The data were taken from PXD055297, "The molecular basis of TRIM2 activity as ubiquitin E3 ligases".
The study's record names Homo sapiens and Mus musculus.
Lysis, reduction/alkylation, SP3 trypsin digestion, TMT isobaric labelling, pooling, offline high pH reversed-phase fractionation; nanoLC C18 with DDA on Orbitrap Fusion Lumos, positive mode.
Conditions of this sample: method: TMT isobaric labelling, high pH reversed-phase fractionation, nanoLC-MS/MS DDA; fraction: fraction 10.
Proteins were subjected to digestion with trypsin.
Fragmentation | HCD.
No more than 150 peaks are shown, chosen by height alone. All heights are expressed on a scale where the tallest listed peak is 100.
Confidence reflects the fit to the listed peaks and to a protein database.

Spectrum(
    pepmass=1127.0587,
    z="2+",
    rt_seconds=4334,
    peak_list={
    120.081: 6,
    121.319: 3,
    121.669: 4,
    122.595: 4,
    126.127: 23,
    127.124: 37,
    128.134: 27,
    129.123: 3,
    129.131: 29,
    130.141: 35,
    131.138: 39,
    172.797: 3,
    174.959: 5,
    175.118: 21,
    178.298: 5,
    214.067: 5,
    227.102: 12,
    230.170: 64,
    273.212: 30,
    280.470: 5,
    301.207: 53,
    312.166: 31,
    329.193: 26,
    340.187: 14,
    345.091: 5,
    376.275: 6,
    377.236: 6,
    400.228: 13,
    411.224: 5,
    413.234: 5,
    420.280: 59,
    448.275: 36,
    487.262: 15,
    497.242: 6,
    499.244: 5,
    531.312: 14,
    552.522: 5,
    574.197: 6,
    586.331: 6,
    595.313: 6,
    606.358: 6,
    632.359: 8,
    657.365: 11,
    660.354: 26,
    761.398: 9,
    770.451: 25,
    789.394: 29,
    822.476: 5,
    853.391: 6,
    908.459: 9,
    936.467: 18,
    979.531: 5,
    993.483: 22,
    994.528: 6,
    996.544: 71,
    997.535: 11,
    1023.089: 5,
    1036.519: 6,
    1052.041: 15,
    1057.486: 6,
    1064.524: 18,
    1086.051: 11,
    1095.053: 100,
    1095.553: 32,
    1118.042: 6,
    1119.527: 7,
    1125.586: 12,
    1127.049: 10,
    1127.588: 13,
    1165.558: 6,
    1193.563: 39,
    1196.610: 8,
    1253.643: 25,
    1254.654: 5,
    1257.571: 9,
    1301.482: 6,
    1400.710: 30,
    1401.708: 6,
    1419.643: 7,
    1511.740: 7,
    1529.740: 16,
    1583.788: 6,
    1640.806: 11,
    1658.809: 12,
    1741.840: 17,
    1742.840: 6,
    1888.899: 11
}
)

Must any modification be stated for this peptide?
Yes, this peptide has a TMT 6/10/11-plex tag on the N-terminus and oxidation on M3.

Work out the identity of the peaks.
y1 +R: 175.118
y3 +PG: 329.193
y4 +A: 400.228
y5 +S: 487.262
y6 +V: 586.331
y7 +A: 657.365
y8 +L: 770.451
y10 +PE: 996.544
y12 +AE: 1196.610
y13 +G: 1253.643
y14 +F: 1400.710
y15 +E: 1529.740
y16 +E: 1658.809
b1 +[TMT6plex]-A: 301.207
b2 +F: 448.275
b3 +M[Oxidation]: 595.313
b5 +EE: 853.391
b7 +FG: 1057.486
b9 +AE: 1257.571
y3-NH3: 312.166
y10-NH3: 979.531
y15-H2O: 1511.740
y16-H2O: 1640.806
y17-CH4SO: 1741.840
y18-CH4SO: 1888.899
b3-CH4SO: 531.312
b4-CH4SO: 660.354
b5-CH4SO: 789.394
b6-CH4SO: 936.467
b7-CH4SO: 993.483
b8-CH4SO: 1064.524
b9-CH4SO: 1193.563
a1: 273.212
a2: 420.280
precursor-CH4SO^2+: 1095.053
precursor-H2O^2+: 1118.042
precursor^2+: 1127.049
int(EP): 227.102
int(PEL): 340.187
int(PELA): 411.224
imm F: 120.081
cleaved tag: 230.170
tag reporter: 126.127
tag reporter: 127.124
tag reporter: 128.134
tag reporter: 129.131
tag reporter: 130.141
tag reporter: 131.138
precursor-CH4SO^2+ isotope: 1095.553
y13 isotope: 1254.654
y14 isotope: 1401.708
y17-CH4SO isotope: 1742.840

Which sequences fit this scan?
[TMT6plex]-AFM[Oxidation]EEFGAEPELAVSAPGR - high

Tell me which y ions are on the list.
y1, y3, y4, y5, y6, y7, y8, y10, y12, y13, y14, y15 and y16.

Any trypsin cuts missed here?
No, none.

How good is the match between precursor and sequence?
That is an error of +1.9 ppm, since the calculated m/z is 1127.0566.